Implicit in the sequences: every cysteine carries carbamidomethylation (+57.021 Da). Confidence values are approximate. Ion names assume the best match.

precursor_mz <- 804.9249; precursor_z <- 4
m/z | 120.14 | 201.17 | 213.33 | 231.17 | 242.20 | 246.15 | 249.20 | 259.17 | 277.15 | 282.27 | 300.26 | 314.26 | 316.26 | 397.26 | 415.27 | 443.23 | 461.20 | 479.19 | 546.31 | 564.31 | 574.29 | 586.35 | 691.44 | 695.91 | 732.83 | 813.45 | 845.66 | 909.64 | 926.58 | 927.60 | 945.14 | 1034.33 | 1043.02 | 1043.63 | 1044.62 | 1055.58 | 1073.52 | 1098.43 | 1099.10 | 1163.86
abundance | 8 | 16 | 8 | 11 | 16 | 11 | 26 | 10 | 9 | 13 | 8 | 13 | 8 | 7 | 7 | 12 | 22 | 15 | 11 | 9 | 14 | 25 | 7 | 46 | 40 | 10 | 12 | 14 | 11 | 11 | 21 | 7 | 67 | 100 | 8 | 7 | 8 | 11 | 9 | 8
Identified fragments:
586.35	y5
813.45	y7 +QV
926.58	y8 +L
1073.52	y9 +F
845.66	y15(2+)
909.64	y17(2+) +GA
945.14	y18(2+) +A
1043.02	y20(2+) +PV
695.91	y20(3+)
1163.86	y22(2+) +LQ
277.15	b2 +EF
479.19	b4 +SD
691.44	b6 +IV
1055.58	y9-H2O
1034.33	y20-H2O(2+)
259.17	b2-H2O
461.20	b4-H2O
574.29	b5-H2O
249.20	a2
564.31	y15(3+) or a5
120.14	imm(F)
Leading candidate: EFSDIVSLLQPVAGAHSAIAHFLQVPNAER [fairly high]
Modified residues: none
Theoretical neutral mass: 3215.6727 Da
Error: -0.7 ppm
Intensity explained: 53%
Stretches of unproven order: E1-F2, S3-D4, I5-V6, S7-L8, L9-Q10, P11-V12, G14-A15, H16-H21, Q24-V25, P26-R30

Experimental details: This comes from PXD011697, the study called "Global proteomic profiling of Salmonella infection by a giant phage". Source organism: Salmonella phage SPN3US. The protease used was trypsin. Instrument = Orbitrap Fusion Lumos. Low-resolution MS/MS; allow 0.5 m/z on fragment masses.